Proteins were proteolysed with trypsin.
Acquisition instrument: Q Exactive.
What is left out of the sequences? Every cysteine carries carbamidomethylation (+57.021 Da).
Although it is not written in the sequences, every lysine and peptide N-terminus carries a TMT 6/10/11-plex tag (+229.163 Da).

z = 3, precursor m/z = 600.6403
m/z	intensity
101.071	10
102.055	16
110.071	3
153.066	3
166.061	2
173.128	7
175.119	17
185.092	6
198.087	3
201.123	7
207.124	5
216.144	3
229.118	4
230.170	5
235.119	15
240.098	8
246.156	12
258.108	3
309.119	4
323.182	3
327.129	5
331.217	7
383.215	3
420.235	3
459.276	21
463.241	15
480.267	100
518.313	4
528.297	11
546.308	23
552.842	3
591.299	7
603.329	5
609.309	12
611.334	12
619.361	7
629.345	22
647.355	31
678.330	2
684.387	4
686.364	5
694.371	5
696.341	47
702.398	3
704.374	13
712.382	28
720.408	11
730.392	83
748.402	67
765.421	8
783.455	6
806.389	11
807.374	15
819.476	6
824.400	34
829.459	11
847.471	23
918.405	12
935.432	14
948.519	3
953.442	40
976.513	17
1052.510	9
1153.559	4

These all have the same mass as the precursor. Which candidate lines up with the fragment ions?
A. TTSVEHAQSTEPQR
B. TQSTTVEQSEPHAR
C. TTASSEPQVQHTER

It's B: TQSTTVEQSEPHAR.

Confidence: 0.99
Peak annotations: Imm-Q 101.071, Imm-E 102.055, Imm-H 110.071, internal TV-CO 173.128, y1 175.119, internal TV 201.123, internal PH-CO 207.124, internal VE 229.118, tag ion 230.170, internal PH 235.119, internal EQ-H2O 240.098, y2 246.156, internal EQ 258.108, b1 331.217, y3 383.215, b2 459.276, y4-NH3 463.241, y4 480.267, a3 518.313, b3-H2O 528.297, b3 546.308, y5-H2O 591.299, y5 609.309, a4 619.361, b4-H2O 629.345, b4 647.355, y6-H2O 678.330, y6 696.341, a5 720.408, b5-H2O 730.392, b5 748.402, y7-H2O 806.389, y7-NH3 807.374, a6 819.476, y7 824.400, b6-H2O 829.459, b6 847.471, y8-H2O 935.432, a7 948.519, y8 953.442, b7 976.513, y9 1052.510, y10 1153.559